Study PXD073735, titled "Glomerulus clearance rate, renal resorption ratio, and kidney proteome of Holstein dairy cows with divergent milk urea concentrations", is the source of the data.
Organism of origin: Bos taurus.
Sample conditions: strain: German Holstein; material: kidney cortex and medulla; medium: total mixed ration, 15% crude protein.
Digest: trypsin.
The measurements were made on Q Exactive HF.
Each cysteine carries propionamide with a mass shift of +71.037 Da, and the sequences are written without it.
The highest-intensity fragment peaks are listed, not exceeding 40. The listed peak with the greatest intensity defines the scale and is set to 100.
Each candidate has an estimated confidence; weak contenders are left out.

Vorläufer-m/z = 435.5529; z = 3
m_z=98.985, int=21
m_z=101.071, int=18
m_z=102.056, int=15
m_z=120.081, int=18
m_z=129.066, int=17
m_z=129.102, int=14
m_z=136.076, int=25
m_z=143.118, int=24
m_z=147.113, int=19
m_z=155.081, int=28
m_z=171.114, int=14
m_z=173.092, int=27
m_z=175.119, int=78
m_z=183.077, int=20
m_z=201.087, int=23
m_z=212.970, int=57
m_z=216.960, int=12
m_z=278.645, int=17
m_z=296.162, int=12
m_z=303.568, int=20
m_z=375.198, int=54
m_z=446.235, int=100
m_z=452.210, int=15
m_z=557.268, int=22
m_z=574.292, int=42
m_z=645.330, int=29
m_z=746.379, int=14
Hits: {"EALSSATAQAAER": "99%"}
Formula: C52H89N17O22; Theoretical neutral mass: 1303.6368 Da; Matched intensity: 62%; From protein: Vacuolar protein sorting 13 homolog C (VPS13C, E1BPX1); Residues: 1726-1738; Organism: Bos taurus; Neutral mass: 1303.637 Da; Order not fixed by the main ion series: E1-A2, L3-A6, A11-E12
Ion assignments:
mz,ion
446.24,y4
175.12,y1
375.20,y3
574.29,y5
645.33,y6
173.09,a2
201.09,b2
557.27,y5-NH3
183.08,b2-H2O
101.07,Q immonium
278.65,y5-H2O 2+
102.06,a1
746.38,y7
296.16,b3-H2O